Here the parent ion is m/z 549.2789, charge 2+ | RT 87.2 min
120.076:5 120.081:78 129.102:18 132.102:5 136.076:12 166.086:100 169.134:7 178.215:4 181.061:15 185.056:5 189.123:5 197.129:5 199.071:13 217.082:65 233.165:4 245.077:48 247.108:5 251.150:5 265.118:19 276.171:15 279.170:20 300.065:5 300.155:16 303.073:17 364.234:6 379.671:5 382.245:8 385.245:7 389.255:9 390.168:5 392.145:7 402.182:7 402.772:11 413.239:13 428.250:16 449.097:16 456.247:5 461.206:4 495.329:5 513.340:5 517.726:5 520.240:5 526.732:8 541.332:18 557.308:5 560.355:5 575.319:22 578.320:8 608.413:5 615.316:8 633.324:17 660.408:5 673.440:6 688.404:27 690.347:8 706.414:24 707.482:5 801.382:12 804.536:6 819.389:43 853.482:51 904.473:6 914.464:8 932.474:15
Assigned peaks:
166.086,y(1) +F
279.170,y(2) +L
578.320,y(5) +IGE
706.414,y(6) +K
853.482,y(7) +F
245.077,b(2) +DE
392.145,b(3) +F
520.240,b(4) +K
633.324,b(5) +I
690.347,b(6) +G
819.389,b(7) +E
932.474,b(8) +L
688.404,y(6)-H2O
615.316,b(5)-H2O
801.382,b(7)-H2O
914.464,b(8)-H2O
217.082,a(2)
904.473,a(8)
276.171,FK internal
300.155,IGE internal
389.255,FKI internal
413.239,IGEL internal
428.250,KIGE internal
120.081,immonium F
Suggested sequence: DEFKIGELF (secure)
Modifications: none; Molecular formula: C52H76N10O16; Error: -0.8 ppm; Bonds covered: 7 of 8; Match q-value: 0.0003; Measured neutral mass: 1096.543 Da

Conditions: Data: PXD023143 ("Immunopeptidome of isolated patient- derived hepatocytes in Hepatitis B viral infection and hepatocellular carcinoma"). Organism of origin: Homo sapiens. The sample: extract: HLA-I bound peptides (immunoprecipitation). A protease was not used on the sample before the peptides were measured. How were the spectra acquired? On Orbitrap Fusion Lumos, using HCD.